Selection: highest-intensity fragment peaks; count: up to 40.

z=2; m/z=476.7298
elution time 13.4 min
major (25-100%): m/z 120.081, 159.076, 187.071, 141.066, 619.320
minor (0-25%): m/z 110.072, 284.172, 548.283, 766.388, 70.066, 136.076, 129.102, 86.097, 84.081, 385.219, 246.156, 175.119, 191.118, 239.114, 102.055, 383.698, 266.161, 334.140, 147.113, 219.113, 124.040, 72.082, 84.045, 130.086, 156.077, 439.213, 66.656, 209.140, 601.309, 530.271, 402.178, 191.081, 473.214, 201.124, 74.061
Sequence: GEFAYTHK (confident)
Modified residues: none
Mass error: +0.0 ppm
Cleavages seen: 6 of 7
Source protein: Elongation factor G 1 (fusA1, Q1D9P5)
Order not shown by the fragments: G1-E2
What each peak is:
- 147.113: y1 +K
- 284.172: y2 +H
- 385.219: y3 +T
- 548.283: y4 +Y
- 619.320: y5 +A
- 766.388: y6 +F
- 383.698: y6^2
- 187.071: b2 +GE
- 334.140: b3 +F
- 129.102: y1-18
- 130.086: y1-17
- 266.161: y2-18
- 530.271: y4-18
- 601.309: y5-18
- 439.213: y7-18^2
- 159.076: a2
- 191.118: int(FA-28)
- 219.113: int(FA)
- 239.114: int(TH)
- 402.178: int(YTH)
- 473.214: int(AYTH)
- 74.061: immonium T
- 84.045: immonium E-18
- 84.081: immonium K-17
- 102.055: immonium E
- 110.072: immonium H
- 120.081: immonium F
- 136.076: immonium Y

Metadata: The sample under study is from Myxococcus xanthus DK 1622. Sample conditions: strain: DK1622 derivative. Protein cleavage by trypsin. Measured on Q Exactive.